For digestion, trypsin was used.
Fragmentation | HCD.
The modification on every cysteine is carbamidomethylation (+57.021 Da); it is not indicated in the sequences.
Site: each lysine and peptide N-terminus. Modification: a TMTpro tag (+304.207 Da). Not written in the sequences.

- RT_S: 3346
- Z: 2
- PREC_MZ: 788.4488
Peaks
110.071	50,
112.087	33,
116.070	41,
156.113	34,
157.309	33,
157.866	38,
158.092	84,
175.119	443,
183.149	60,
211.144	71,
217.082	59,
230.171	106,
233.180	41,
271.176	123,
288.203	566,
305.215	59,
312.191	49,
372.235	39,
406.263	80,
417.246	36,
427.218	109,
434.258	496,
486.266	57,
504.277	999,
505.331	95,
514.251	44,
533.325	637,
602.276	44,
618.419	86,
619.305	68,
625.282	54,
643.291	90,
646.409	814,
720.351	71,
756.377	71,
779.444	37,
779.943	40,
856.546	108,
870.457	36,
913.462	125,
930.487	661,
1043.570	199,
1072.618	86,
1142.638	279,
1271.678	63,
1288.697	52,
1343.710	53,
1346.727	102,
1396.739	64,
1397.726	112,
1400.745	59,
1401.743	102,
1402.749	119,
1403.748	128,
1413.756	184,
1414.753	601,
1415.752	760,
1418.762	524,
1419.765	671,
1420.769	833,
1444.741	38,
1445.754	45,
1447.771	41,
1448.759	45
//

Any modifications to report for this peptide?
Nope.

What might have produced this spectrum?
EVIPITDSELR
Est. probability: 0.99

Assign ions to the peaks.
Imm-R-NH3 at 112.087, y1-NH3 at 158.092, y1 at 175.119, IP-CO internal at 183.149, IP internal at 211.144, TD internal at 217.082, y2-NH3 at 271.176, y2 at 288.203, cleaved tag at 305.215, PIT internal at 312.191, a1 at 406.263, y3 at 417.246, PITD internal at 427.218, b1 at 434.258, y4-H2O at 486.266, y4 at 504.277, a2 at 505.331, PITDS internal at 514.251, b2 at 533.325, y5-NH3 at 602.276, a3 at 618.419, y5 at 619.305, PITDSE internal at 643.291, b3 at 646.409, y6 at 720.351, precursor-H2O^2 at 779.444, precursor-H2O^2 13C at 779.943, b5 at 856.546, y8-NH3 at 913.462, y8 at 930.487, y9 at 1043.570, b7 at 1072.618, y10 at 1142.638, b9 at 1288.697

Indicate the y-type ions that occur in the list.
y1, y2, y3, y4, y5, y6, y8, y9 and y10.

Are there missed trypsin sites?
No.